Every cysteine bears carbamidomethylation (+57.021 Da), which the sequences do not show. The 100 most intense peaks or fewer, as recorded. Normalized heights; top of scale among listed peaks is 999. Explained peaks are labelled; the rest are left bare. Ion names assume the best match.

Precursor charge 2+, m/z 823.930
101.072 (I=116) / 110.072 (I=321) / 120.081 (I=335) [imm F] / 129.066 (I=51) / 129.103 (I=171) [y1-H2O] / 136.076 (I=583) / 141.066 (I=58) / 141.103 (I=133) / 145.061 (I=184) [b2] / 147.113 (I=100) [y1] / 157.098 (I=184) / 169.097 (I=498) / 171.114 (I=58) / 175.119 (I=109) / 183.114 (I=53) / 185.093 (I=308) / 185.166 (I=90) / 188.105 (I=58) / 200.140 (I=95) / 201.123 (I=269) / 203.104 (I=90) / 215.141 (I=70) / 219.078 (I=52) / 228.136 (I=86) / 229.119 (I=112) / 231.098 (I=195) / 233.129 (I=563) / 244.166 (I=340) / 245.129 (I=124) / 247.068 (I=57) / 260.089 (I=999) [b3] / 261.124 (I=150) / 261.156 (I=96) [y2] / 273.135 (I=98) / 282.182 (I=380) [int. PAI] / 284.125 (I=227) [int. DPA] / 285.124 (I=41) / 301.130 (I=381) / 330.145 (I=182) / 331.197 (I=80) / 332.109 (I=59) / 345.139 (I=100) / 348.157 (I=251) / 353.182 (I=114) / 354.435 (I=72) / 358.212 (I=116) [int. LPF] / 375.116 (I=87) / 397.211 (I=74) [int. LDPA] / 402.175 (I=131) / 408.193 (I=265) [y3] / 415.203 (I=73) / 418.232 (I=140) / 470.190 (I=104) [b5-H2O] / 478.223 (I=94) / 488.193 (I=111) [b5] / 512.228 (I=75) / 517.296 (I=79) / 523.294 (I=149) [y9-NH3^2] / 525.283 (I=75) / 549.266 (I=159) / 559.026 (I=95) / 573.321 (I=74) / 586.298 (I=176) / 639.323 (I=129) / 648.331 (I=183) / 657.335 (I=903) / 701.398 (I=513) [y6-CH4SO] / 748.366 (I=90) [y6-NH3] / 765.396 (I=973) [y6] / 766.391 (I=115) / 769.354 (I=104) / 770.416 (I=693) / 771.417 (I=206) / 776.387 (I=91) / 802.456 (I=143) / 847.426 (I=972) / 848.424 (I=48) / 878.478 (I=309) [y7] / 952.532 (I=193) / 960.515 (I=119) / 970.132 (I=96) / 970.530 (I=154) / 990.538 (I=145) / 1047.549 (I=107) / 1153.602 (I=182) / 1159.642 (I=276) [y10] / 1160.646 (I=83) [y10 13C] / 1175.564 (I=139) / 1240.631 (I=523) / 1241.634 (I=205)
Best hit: SGDLDPAILPFIM[Oxidation]NK
Conf.: near certain
Also possible: nothing close
Elemental formula: C74H119N17O23S
Share of listed intensity explained: 30%
Source protein: Acetate kinase (ackA, S5ZP21)
Likely co-fragmented peptide: TENLEFGTGAVAAM[Oxidation]TLAQVASESR [z=3] - 175.119 (y1) | 231.098 (b2) | 345.139 (b3) | 478.223 (y4) | 549.266 (y5) | 648.331 (y6) | 776.387 (y7) | 847.426 (y8) | 960.515 (y9)

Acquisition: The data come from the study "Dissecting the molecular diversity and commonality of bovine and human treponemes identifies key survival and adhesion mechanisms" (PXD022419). Recorded for this sample: organism: Treponema pedis; material: cell pellet. Protease for the digest: trypsin. Acquisition instrument: Q Exactive.